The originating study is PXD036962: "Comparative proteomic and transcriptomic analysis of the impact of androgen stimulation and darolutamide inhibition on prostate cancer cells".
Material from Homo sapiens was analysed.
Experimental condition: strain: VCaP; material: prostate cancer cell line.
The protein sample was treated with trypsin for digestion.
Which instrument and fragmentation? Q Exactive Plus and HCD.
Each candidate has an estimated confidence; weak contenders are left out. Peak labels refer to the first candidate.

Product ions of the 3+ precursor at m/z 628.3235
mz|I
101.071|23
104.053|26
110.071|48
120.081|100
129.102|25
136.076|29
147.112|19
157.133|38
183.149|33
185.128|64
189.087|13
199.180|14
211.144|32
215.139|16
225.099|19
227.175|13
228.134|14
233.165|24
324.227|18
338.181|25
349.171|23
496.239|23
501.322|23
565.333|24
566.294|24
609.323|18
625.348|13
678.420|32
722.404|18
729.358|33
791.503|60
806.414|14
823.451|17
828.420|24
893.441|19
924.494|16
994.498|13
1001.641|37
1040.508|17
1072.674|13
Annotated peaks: 147.112 y1 +K; 349.171 y3 +SD; 496.239 y4 +F; 609.323 y5 +L; 722.404 y6 +L; 823.451 y7 +T; 924.494 y8 +T; 225.099 b2 +SH; 338.181 b3 +L; 566.294 b5 +LD; 729.358 b6 +Y; 828.420 b7 +V; 129.102 y1-H2O; 806.414 y7-NH3; 199.180 LL-CO internal; 215.139 TL internal; 227.175 LL internal; 104.053 M immonium; 110.071 H immonium; 120.081 F immonium; 136.076 Y immonium
Best candidate: SHLLDYVMTTLLFSDK, 0.99
Molecular formula: C86H135N19O26S; Calculated mass: 1881.9546 Da; Precursor mass error: -3.2 ppm; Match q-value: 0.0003; Residues the ladder does not order: S1-H2, L4-D5, S14-D15